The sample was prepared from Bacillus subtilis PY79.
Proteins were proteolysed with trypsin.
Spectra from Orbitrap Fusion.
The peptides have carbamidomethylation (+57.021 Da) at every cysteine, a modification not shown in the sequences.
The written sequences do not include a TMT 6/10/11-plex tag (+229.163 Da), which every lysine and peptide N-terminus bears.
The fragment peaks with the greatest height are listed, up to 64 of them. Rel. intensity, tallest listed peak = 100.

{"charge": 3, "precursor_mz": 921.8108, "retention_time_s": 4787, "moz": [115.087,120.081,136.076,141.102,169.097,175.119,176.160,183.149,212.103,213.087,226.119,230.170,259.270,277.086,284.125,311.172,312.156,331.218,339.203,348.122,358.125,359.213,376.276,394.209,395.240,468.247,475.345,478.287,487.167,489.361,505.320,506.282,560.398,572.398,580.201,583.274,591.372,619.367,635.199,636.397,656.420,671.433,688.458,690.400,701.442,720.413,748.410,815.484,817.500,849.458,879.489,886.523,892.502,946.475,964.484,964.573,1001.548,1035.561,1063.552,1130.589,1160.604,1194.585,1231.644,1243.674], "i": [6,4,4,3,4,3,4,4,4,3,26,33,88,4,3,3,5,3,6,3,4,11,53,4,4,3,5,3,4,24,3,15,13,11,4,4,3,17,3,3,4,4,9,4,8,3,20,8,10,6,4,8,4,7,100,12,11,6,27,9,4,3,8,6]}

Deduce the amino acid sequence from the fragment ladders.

Precursor m/z 921.8108, charge 3+, neutral mass 2762.411 Da.

The y series is read from the C-terminus and starts from water plus a proton (19.018):
y1 376.276: +357.258 = K(+229.16)
y2 489.361: +113.085 = L/I
y3 636.397: +147.036 = M(+15.99)
y5 879.489: +243.092 = possibly D + Q, or E + N, or G + W
y 1194.585: +315.096 = a stretch that the mass alone does not identify
Whole peptide (MH+) minus the last y ion: 1568.83 = a stretch that the mass alone does not identify

Reading the b ions from the N-terminus, with a proton (1.007) as the start:
b1 359.213: +358.206 = E with the terminal +229.16
b2 506.282: +147.069 = F
b3 619.367: +113.085 = L/I
b4 748.410: +129.043 = E
b5 849.458: +101.048 = T
b6 964.484: +115.026 = D
b7 1063.552: +99.068 = V
b8 1160.604: +97.052 = P
b9 1231.644: +71.040 = A

Across the two ladders, b 1231.644 to the complement of y 1194.585: 338.20 = a stretch that the mass alone does not identify

Combined: EFLETDVPA[gap 338.20][gap 315.096][gap 243.092]M(ox)LK. These steps give only the mass of each gap. I and L are not distinguished.

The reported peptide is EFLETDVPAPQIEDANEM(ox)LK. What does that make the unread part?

Gap 338.20 -> PQI (338.195)
Gap 315.096 -> EDA (315.107)
Gap 243.092 -> NE (243.086)
Calculated mass 2762.409 Da; observed 2762.411 Da.

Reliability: secure
Annotated peaks: y1 = 376.276 | y2 = 489.361 | y3 = 636.397 | y5 = 879.489 | y8 = 1194.585 | b1 = 359.213 | b2 = 506.282 | b3 = 619.367 | b4 = 748.410 | b5 = 849.458 | b6 = 964.484 | b7 = 1063.552 | b8 = 1160.604 | b9 = 1231.644 | y3-CH4SO = 572.398 | y4-CH4SO = 701.442 | y5-CH4SO = 815.484 | y6-CH4SO = 886.523 | y7-CH4SO = 1001.548 | y8-CH4SO = 1130.589 | y9-CH4SO = 1243.674 | b6-H2O = 946.475 | a1 = 331.218 | a2 = 478.287 | a3 = 591.372 | a4 = 720.413 | a7 = 1035.561 | int(PA-CO) = 141.102 | int(PA) = 169.097 | int(PQ) = 226.119 | int(EM(ox)) = 277.086 | int(DVP) = 312.156 | int(PQI) = 339.203 | int(PAPQ) = 394.209 | int(PQIE) = 468.247 | int(PQIED) = 583.274 | imm. F = 120.081 | intact tag = 230.170